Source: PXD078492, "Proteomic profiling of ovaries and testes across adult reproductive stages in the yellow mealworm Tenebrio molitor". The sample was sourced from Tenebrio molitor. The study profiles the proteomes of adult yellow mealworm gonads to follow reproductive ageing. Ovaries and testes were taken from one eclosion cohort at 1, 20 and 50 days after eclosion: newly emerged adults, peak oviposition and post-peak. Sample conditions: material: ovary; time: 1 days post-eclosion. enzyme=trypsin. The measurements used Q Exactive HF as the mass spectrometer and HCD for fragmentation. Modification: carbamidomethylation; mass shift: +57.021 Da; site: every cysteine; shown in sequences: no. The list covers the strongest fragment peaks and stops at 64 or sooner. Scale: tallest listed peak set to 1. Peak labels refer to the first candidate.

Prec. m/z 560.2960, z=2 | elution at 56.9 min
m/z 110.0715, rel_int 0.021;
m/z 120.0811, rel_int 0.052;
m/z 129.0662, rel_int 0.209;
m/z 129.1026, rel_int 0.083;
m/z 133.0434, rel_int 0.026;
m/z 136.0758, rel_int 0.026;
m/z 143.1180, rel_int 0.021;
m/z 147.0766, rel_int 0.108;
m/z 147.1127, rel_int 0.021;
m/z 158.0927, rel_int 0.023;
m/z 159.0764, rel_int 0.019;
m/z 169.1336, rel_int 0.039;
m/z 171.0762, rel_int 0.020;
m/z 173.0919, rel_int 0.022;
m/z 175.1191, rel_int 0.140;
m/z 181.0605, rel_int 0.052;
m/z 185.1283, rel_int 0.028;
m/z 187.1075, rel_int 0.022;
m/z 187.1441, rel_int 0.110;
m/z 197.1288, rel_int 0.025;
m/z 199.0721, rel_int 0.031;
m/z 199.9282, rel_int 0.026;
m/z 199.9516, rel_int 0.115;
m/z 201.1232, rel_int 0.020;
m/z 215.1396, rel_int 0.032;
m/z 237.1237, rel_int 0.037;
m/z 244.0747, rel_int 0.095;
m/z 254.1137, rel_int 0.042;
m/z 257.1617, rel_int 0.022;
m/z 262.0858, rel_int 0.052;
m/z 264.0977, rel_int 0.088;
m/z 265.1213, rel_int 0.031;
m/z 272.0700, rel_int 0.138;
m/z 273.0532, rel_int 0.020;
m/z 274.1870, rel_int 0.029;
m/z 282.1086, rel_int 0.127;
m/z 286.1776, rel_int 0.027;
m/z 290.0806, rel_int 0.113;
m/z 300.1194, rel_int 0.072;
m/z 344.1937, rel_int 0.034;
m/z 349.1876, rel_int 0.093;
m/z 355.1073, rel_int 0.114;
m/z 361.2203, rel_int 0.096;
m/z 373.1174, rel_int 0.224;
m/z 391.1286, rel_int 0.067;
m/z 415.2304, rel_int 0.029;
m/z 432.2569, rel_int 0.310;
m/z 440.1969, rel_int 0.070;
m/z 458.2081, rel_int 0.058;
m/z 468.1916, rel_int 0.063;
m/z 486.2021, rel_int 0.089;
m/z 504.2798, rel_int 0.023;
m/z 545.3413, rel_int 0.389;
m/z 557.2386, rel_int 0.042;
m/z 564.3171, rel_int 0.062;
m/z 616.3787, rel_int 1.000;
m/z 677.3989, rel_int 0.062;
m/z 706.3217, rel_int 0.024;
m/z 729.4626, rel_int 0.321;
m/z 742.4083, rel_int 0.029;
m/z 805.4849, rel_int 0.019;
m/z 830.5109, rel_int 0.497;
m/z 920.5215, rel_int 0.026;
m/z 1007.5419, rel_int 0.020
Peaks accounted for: y1 +R = 175.12; y2 +V = 274.19; y3 +S = 361.22; y4 +A = 432.26; y5 +L = 545.34; y6 +A = 616.38; y7 +I = 729.46; y8 +T = 830.51; b2 +EC = 290.08; b3 +T = 391.13; y1-NH3 = 158.09; y2-NH3 = 257.16; y3-NH3 = 344.19; y4-NH3 = 415.23; b2-H2O = 272.07; b3-H2O = 373.12; b4-H2O = 486.20; b5-H2O = 557.24; a2 = 262.09; int. AS = 159.08; int. IA = 185.13; int. SV = 187.11; int. TI-CO = 187.14; int. TI-H2O = 197.13; int. TI = 215.14; int. TIA = 286.18; Imm-C(cam) = 133.04
Candidate sequences:
  ECTIALASVR 0.99
Chemical formula: C46H82N14O16S | Calculated mass: 1118.5754 Da | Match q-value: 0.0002 | Protein's organism: Tenebrio molitor | Neutral mass: 1118.577 Da